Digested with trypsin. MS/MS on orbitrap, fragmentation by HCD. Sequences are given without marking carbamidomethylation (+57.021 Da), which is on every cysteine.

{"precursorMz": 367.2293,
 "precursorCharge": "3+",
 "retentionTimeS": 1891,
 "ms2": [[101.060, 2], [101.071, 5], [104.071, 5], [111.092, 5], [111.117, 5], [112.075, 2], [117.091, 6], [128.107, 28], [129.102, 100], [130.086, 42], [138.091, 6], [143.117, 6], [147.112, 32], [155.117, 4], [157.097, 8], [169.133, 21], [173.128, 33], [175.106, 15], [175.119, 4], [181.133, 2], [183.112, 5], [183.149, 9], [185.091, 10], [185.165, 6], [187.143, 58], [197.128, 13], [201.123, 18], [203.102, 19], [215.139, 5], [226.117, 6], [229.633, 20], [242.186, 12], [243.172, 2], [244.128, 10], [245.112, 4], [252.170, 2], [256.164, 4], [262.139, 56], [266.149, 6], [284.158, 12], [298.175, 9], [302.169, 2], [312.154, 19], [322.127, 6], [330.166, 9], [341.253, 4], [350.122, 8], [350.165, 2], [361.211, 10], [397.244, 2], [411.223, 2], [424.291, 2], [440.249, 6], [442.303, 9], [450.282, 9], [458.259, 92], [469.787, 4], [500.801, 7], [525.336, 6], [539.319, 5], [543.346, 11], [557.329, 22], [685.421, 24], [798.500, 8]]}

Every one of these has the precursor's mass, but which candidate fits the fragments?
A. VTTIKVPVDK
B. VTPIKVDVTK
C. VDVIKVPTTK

Candidate A, VTTIKVPVDK. b and y ions that find a matching peak: 13 for A, 5 for B and 3 for C.

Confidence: 99%
Labelled peaks:
  147.11 y1+
  262.14 y2+
  361.21 y3+
  458.26 y4+
  229.63 y4++
  557.33 y5+
  685.42 y6+
  798.50 y7+
  450.28 y8++
  500.80 y9++
  201.12 b2+
  302.17 b3+
  543.35 b5+
  129.10 y1-H2O+
  130.09 y1-NH3+
  244.13 y2-H2O+
  245.11 y2-NH3+
  440.25 y4-H2O+
  539.32 y5-H2O+
  183.11 b2-H2O+
  284.16 b3-H2O+
  397.24 b4-H2O+
  525.34 b5-H2O+
  173.13 a2+
  169.13 int VP-CO
  175.11 int TT-CO
  185.09 int TT-H2O
  187.14 int TI-CO
  197.13 int VP
  203.10 int TT
  215.14 int TI
  242.19 int IK
  312.15 int PVD
  341.25 int IKV
  411.22 int VPVD
  424.29 int KVPV
  442.30 int TIKV